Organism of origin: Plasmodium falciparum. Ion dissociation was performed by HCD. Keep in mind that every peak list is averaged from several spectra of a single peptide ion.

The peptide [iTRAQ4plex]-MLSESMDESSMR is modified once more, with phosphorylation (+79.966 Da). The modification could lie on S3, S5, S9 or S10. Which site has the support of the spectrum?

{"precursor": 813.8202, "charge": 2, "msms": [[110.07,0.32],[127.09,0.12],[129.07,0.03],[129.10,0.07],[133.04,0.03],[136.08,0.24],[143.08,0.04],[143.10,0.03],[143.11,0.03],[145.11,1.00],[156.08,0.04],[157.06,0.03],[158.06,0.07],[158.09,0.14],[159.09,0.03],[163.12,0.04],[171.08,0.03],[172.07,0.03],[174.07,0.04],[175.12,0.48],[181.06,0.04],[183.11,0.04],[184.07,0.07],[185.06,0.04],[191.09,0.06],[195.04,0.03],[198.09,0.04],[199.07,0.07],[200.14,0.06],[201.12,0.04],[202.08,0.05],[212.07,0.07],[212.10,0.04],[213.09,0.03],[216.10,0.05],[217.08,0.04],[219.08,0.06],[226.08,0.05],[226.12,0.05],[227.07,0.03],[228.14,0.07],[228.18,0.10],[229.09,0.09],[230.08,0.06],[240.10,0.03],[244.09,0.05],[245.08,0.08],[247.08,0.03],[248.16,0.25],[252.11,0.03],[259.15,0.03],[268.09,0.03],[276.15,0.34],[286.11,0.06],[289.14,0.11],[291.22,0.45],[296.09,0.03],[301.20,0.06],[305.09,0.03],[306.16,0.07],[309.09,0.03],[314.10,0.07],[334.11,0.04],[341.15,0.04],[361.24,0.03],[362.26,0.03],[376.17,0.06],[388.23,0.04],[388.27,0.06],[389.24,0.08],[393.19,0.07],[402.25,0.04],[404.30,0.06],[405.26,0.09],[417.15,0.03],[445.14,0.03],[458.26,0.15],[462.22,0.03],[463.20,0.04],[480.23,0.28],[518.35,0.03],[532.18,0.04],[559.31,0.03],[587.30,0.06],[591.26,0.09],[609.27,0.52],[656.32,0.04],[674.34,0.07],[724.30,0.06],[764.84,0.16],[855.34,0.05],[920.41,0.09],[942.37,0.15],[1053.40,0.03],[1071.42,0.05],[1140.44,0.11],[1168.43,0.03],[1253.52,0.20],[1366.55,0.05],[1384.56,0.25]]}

The site of modification is S3; the peptide is [iTRAQ4plex]-MLS[Phospho]ESMDESSMR. y8+ at 942.37 and y9+ at 1071.42 can be explained by S3 but not by S5. Judged by y4+ at 480.23, y5+ at 609.27 and y8+ at 942.37, the fit is to S3 and not to S9. Evidence: y4+ at 480.23, y5+ at 609.27 and y8+ at 942.37. Fits S3. Does not fit S10.

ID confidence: secure
Assigned peaks:
* 145.11 = cleaved tag
* 158.09 = y1-NH3+
* 175.12 = y1+
* 191.09 = int. SM-CO
* 199.07 = int. ES-H2O
* 217.08 = int. ES
* 219.08 = int. SM
* 227.07 = int. DE-H2O
* 245.08 = int. DE
* 247.08 = int. MD
* 248.16 = a1+
* 276.15 = b1+
* 289.14 = y2-NH3+
* 306.16 = y2+
* 334.11 = int. SMD
* 361.24 = a2+
* 376.17 = y3-NH3+
* 389.24 = b2+
* 393.19 = y3+
* 458.26 = b3-H3PO4+
* 462.22 = y4-H2O+
* 463.20 = y4-NH3+
* 480.23 = y4+
* 587.30 = b4-H3PO4+
* 591.26 = y5-H2O+
* 609.27 = y5+
* 674.34 = b5-H3PO4+
* 724.30 = y6+
* 764.84 = prec-H3PO4++
* 855.34 = y7+
* 920.41 = b7-H3PO4+
* 942.37 = y8+
* 1053.40 = y9-H2O+
* 1071.42 = y9+
* 1140.44 = y10-H3PO4+
* 1253.52 = y11-H3PO4+